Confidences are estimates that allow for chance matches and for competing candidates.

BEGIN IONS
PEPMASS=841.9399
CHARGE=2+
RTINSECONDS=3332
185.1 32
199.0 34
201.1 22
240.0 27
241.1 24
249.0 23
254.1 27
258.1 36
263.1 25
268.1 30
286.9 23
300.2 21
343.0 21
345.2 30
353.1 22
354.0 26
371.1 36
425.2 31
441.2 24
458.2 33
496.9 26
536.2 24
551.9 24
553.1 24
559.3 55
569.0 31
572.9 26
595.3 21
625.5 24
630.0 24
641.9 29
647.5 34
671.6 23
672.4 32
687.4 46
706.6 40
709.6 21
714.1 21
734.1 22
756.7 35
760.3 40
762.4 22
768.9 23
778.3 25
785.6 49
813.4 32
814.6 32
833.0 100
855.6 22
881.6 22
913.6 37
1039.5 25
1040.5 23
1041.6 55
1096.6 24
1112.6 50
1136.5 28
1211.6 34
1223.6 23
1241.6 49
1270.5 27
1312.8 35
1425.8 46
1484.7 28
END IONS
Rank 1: QEIAEAQQLITIC[Carbamidomethyl]R[Label:13C(6)15N(4)] 0.99
Precursor error: -2.6 ppm; Cleavages seen: 12 of 13; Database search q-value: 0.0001; Organism: Homo sapiens; Measured neutral mass: 1681.865 Da
Matched peaks: y1 at 185.1, y2 at 345.2, y3 at 458.2, y4 at 559.3, y5 at 672.4, y6 at 785.6, y7 at 913.6, y8 at 1041.6, y9 at 1112.6, y10 at 1241.6, y11 at 1312.8, y12 at 1425.8, b2 at 258.1, b3 at 371.1, y3-NH3 at 441.2, y10-H2O at 1223.6, y13-H2O++ at 768.9, b2-H2O at 240.0, b3-H2O at 353.1, b4-NH3 at 425.2, b5-H2O at 553.1, a10 at 1096.6, precursor-H2O++ at 833.0

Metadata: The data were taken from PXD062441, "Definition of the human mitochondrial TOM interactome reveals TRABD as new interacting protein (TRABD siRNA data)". Species: Homo sapiens. Experimental condition: strain: HEK293 Flp-In T-REx; material: whole cell lysate; medium: SILAC DMEM high glucose with 10% dialyzed FBS; time: 72 h after siRNA transfection; silac mix: TRABD siRNA versus non-targeting siRNA. The protease used was trypsin. Fragmentation: HCD; instrument: Orbitrap Ascend. Fragments were measured at unit resolution, so match them within 0.5 m/z.